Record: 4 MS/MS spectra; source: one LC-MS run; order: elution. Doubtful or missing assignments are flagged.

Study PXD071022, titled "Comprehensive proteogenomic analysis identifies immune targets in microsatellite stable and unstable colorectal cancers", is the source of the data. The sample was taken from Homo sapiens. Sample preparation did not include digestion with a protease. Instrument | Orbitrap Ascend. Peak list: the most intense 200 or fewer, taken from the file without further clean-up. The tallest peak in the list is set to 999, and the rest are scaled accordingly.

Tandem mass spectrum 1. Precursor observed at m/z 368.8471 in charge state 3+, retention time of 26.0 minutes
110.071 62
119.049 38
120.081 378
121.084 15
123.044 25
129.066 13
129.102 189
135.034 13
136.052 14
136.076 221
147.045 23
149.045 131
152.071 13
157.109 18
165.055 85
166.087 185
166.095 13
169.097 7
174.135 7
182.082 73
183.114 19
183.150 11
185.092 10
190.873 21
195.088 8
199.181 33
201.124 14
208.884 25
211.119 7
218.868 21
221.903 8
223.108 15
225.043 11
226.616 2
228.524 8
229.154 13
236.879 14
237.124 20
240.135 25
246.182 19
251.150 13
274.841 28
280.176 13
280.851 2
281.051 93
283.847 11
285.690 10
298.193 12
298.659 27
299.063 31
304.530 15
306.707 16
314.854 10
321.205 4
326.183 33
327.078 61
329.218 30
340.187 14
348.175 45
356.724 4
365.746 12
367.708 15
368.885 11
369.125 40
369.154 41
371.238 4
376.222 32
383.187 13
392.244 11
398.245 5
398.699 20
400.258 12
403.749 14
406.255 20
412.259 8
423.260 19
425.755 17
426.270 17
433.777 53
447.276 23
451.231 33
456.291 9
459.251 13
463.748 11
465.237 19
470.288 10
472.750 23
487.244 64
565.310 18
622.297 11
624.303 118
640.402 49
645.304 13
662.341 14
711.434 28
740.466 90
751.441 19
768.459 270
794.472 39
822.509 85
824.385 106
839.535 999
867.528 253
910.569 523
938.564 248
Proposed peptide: RAMQHAEVY, probability 90%
Labelled peaks: imm H = 110.071 | imm Y = 136.076 | y1 = 182.082 | b2-NH3 = 211.119 | b6(2+) = 348.175 | a4 = 459.251 | b4 = 487.244 | b5 = 624.303 | b7 = 824.385

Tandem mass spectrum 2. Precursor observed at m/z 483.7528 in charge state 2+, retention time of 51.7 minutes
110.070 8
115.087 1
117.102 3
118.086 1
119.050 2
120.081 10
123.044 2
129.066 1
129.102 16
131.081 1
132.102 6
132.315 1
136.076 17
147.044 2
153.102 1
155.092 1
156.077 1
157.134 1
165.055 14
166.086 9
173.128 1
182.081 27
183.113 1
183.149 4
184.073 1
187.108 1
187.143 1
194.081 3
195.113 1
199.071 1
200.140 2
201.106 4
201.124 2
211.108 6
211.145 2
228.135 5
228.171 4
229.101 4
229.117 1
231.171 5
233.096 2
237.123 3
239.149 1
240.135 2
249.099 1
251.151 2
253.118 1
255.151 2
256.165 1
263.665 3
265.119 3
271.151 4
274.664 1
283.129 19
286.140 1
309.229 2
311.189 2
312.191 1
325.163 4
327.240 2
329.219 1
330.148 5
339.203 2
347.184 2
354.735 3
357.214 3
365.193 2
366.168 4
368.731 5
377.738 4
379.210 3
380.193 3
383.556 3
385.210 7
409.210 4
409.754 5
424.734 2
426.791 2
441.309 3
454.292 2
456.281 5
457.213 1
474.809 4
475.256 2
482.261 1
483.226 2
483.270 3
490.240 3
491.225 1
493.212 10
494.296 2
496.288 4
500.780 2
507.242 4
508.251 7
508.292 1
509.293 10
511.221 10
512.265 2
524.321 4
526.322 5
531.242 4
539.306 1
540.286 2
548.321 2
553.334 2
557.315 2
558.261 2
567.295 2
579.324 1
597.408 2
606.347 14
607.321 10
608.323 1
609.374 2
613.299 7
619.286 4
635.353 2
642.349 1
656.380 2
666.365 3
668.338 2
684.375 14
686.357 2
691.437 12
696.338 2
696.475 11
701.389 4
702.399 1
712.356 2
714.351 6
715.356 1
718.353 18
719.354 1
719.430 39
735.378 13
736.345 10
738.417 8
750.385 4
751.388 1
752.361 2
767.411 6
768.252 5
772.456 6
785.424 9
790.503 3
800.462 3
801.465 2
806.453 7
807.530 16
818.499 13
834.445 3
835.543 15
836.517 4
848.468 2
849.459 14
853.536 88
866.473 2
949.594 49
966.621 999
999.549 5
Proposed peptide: VKVEPMTY, probability 65%
Labelled peaks: imm Y = 136.076 | y1 = 182.081 | b2-NH3 = 211.145 | b2 = 228.171 | y2-H2O = 265.119 | y2 = 283.129 | b3-H2O = 309.229 | b3 = 327.240 | b4 = 456.281 | y4-H2O = 493.212 | y4 = 511.221 | b5 = 553.334 | a6 = 656.380 | b6-H2O = 666.365 | b6 = 684.375 | b7-H2O = 767.411 | b7 = 785.424

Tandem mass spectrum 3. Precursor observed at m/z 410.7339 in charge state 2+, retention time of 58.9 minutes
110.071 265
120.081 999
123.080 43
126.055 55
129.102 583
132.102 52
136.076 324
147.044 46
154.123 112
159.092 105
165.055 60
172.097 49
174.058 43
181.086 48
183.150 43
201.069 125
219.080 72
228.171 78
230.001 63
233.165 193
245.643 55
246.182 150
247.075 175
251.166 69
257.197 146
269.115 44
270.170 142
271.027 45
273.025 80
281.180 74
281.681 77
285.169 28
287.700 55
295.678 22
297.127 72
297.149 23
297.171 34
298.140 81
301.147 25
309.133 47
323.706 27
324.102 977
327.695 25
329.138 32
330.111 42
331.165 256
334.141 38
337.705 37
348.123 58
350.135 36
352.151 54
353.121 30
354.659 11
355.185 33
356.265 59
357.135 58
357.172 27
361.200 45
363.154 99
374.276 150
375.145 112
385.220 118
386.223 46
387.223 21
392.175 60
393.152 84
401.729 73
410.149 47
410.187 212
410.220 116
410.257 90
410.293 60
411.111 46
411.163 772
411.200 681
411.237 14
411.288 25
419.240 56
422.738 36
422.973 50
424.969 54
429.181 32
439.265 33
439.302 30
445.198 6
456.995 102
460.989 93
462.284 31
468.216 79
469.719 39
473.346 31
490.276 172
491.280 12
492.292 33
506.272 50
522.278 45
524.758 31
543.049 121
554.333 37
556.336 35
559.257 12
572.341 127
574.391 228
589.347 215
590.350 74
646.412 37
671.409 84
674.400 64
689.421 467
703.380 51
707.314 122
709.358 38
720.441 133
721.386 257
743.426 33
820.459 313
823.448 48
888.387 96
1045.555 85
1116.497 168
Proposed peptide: MDTVKKV, probability 90%
Labelled peaks: a2 = 219.080 | y2-H2O = 228.171 | y2 = 246.182 | b2 = 247.075 | y5(2+) = 287.700 | b3-H2O = 330.111 | b3 = 348.123 | y3-H2O = 356.265 | y3 = 374.276 | parent-H2O(2+) = 401.729 | b4-H2O = 429.181 | y4 = 473.346 | y5 = 574.391 | y6-H2O = 671.409 | y6 = 689.421 | b6 = 703.380 | parent = 820.459

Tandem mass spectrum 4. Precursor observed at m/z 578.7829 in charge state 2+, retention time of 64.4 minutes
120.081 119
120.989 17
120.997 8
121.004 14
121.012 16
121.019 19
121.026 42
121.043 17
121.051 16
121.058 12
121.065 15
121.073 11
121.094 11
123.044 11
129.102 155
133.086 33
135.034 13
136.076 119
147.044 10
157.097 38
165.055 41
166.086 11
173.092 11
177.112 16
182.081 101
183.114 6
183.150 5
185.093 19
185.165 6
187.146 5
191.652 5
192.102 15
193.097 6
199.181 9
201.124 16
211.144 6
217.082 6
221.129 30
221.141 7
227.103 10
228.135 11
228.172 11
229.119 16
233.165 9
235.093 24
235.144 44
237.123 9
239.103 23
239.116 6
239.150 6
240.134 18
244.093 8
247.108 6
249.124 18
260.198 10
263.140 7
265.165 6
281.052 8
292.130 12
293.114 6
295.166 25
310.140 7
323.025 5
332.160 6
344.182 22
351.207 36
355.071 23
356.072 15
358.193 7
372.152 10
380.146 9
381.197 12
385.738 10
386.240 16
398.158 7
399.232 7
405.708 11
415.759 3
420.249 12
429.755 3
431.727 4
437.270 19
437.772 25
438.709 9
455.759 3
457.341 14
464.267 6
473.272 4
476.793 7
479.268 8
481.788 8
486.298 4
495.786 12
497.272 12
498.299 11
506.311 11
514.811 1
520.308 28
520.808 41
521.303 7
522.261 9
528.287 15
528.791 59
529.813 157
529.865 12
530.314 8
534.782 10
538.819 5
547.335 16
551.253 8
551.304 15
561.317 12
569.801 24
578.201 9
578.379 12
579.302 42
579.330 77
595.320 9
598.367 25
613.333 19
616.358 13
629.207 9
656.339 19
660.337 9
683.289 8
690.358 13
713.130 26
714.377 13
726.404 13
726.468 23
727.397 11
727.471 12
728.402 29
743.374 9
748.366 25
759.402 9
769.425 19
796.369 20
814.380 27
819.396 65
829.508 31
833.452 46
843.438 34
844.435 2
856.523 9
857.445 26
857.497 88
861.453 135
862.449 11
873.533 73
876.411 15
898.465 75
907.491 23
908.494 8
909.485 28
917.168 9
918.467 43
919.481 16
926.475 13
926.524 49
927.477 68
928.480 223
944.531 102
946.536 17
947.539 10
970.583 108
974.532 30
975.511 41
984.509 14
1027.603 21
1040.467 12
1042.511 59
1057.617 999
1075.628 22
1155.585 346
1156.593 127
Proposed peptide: not identified